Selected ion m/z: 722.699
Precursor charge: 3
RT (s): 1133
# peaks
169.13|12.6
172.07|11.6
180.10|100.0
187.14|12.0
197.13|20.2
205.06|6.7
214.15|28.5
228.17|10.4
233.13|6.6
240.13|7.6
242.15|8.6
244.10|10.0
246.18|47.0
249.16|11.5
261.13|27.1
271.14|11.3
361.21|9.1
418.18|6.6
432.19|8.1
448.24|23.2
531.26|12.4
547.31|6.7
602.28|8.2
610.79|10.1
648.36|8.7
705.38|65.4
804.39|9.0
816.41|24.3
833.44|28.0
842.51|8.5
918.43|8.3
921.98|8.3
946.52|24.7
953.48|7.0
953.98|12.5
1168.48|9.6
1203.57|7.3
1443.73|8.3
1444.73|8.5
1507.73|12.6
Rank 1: LM[+15.9949]GNVKPSETM[+15.9949]LQGTVSDVK - 0.99
Calculated monoisotopic mass: 2165.0708 Da; Share of listed intensity explained: 68%; Bonds covered: 12 of 19; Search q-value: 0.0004; Organism: Acetivibrio thermocellus; Precursor neutral mass: 2165.075 Da; Order not fixed by the main ion series: L1-M2, G3-N4, P7-M11, V19-K20
Fragment ions:
int(GN): 172.07
b2-CH4SO: 197.13
int(M[+15.9949]G): 205.06
int(LQ-CO): 214.15
y2-H2O: 228.17
a2: 233.13
int(LQ): 242.15
y2: 246.18
b2: 261.13
int(GNV): 271.14
y3: 361.21
int(M[+15.9949]GNV): 418.18
b4: 432.19
y4: 448.24
b5: 531.26
y5: 547.31
b11 2+: 610.79
y6: 648.36
y7: 705.38
y8-NH3: 816.41
y8: 833.44
y9: 946.52
y18 2+: 953.48
y18 2+ iso1: 953.98
y14-CH4SO: 1443.73
y14-CH4SO iso1: 1444.73
y14: 1507.73

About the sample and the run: Conditions of this sample: organism: SEM1b microbial consortium (Ruminiclostridium thermocellum, Coprothermobacter proteolyticus, Methanothermobacter thermautotrophicus and others); material: cells from culture; medium: spruce cellulose medium; time: 38 h. The sample was digested using trypsin. The mass spectrometer used was Q Exactive, with HCD as the fragmentation method.